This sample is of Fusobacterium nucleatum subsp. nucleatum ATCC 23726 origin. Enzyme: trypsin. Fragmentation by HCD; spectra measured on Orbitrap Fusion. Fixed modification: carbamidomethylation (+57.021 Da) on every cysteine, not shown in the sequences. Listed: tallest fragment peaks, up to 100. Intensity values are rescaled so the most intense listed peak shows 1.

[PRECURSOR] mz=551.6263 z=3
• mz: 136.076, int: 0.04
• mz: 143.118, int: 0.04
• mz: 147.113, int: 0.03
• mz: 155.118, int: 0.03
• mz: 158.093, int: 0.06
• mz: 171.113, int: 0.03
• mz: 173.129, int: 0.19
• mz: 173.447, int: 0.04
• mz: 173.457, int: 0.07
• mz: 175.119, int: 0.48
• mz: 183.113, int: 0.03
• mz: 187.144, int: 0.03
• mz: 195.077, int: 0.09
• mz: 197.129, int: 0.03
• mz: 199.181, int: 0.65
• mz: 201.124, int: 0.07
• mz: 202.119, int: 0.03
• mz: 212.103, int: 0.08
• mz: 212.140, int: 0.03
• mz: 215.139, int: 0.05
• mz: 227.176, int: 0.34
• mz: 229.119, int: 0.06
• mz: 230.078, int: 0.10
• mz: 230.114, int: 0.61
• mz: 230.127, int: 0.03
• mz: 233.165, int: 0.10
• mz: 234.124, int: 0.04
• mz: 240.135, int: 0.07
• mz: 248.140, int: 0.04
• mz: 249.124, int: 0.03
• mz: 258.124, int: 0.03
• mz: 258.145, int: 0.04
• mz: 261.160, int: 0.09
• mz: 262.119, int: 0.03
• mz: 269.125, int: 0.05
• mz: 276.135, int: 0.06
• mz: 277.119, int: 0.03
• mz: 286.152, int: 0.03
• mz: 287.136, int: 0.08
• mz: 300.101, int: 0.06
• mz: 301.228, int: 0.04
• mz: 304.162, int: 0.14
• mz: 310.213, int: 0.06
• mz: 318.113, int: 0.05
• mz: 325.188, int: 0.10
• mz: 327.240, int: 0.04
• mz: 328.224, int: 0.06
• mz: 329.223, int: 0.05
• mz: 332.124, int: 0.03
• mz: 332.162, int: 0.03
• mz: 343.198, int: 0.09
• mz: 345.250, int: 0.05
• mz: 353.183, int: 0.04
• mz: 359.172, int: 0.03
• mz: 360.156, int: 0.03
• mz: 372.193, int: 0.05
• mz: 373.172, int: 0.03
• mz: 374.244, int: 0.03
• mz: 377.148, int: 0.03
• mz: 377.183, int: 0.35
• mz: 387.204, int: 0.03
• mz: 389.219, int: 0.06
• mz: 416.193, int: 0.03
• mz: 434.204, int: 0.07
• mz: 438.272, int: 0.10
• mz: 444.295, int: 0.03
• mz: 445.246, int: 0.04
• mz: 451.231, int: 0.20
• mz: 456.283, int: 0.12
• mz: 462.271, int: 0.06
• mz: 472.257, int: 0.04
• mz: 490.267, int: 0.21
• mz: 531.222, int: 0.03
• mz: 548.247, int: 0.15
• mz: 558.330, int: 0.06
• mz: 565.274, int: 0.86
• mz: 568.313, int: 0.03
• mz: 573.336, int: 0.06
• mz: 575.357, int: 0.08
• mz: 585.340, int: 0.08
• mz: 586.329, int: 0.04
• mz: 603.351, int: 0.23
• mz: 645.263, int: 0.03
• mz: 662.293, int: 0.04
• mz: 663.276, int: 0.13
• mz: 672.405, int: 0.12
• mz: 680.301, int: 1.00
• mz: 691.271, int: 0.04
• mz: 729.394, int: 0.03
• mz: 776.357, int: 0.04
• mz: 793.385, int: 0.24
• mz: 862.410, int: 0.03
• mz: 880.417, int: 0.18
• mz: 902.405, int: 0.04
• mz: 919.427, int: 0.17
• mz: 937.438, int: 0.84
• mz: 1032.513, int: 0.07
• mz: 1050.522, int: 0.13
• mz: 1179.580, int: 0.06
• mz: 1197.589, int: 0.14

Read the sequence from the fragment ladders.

Precursor at m/z 551.6263 and 3+, hence neutral mass 1651.857 Da.

y fragments, read from the C-terminus, starting with one water and one proton (19.018):
y1 175.119: +156.101 = R
y2 304.162: +129.043 = E
y3 451.231: +147.069 = F
y4 565.274: +114.043 = N
y5 680.301: +115.027 = D
y6 793.385: +113.084 = L/I
y7 880.417: +87.032 = S
y8 937.438: +57.021 = G
y9 1050.522: +113.084 = L/I
y10 1197.589: +147.067 = F
MH+ - last y ion: 455.28 = a gap, not read here

b ions: N-terminus first, starting mass one proton (1.007):
b2 227.176: +226.169 = a mass that would fit L/I + L/I
b3 328.224: +101.048 = T
b4 456.283: +128.059 = Q
b5 603.351: +147.068 = F

Putting the steps together: <226.169>TQFLGSLDNFER. This is not a full sequence. Leu and Ile weigh the same, so both are written L.

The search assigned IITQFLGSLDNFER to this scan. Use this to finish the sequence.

II weighs 226.168, for the gap of 226.169.
The whole peptide comes to 1651.857 Da, against 1651.857 measured.

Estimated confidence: 0.99
Fragment ions: 143.118 = internal LG-CO; 158.093 = y1-NH3; 171.113 = internal LG; 173.129 = internal SL-CO; 175.119 = y1; 183.113 = internal SL-H2O; 187.144 = internal IT-CO; 197.129 = internal IT-H2O; 199.181 = a2; 201.124 = internal SL; 202.119 = internal TQ-CO; 212.103 = internal TQ-H2O; 215.139 = internal IT; 227.176 = b2; 229.119 = internal LD; 230.078 = internal DN; 230.114 = internal TQ; 233.165 = internal FL-CO; 234.124 = internal NF-CO; 240.135 = internal LGS-H2O; 248.140 = internal QF-CO; 249.124 = internal FE-CO; 258.145 = internal LGS; 261.160 = internal FL; 262.119 = internal NF; 276.135 = internal QF; 277.119 = internal FE; 286.152 = y2-H2O; 287.136 = y2-NH3; 304.162 = y2; 310.213 = b3-H2O; 325.188 = internal ITQ-H2O; 328.224 = b3; 343.198 = internal ITQ; 359.172 = internal TQF-H2O; 373.172 = internal GSLD; 377.148 = internal DNF; 377.183 = internal TQF; 389.219 = internal QFL; 434.204 = y3-NH3; 438.272 = b4-H2O; 451.231 = y3; 456.283 = b4; 490.267 = internal ITQF; 548.247 = y4-NH3; 565.274 = y4; 575.357 = a5; 585.340 = b5-H2O; 586.329 = b5-NH3; 603.351 = b5; 662.293 = y5-H2O; 663.276 = y5-NH3; 680.301 = y5; 776.357 = y6-NH3; 793.385 = y6; 862.410 = y7-H2O; 880.417 = y7; 919.427 = y8-H2O; 937.438 = y8; 1032.513 = y9-H2O; 1050.522 = y9; 1179.580 = y10-H2O; 1197.589 = y10